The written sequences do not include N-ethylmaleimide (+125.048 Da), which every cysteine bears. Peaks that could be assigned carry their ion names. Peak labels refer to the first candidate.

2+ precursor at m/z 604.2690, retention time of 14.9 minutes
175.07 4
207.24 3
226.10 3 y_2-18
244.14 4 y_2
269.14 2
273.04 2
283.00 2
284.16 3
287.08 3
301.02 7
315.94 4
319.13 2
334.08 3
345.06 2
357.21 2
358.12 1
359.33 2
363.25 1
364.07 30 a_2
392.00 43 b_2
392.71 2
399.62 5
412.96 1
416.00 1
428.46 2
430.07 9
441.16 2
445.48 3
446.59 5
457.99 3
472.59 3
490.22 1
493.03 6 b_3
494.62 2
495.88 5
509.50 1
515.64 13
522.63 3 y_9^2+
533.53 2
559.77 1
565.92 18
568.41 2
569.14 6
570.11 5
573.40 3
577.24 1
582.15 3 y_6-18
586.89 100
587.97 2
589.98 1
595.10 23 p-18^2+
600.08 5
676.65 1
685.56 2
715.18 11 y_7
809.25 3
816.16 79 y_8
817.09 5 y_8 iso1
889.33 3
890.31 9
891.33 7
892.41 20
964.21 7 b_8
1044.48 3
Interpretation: YCTDPSTAPK (very likely)
Formula: C52H78N12O19S
Calculated mass: 1206.5227 Da
Error: +0.6 ppm
Explained intensity: 42%
Backbone bonds with an ion: 4 of 9
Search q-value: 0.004
Source protein: Pancreatic secretory granule membrane major glycoprotein GP2 (Gp2, Q9D733)
Protein positions: 173-182
Species: Mus musculus

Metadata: Proteins were proteolysed with trypsin. Run on Orbitrap Fusion Lumos, fragmented with CID. Fragment tolerance: 0.5 m/z.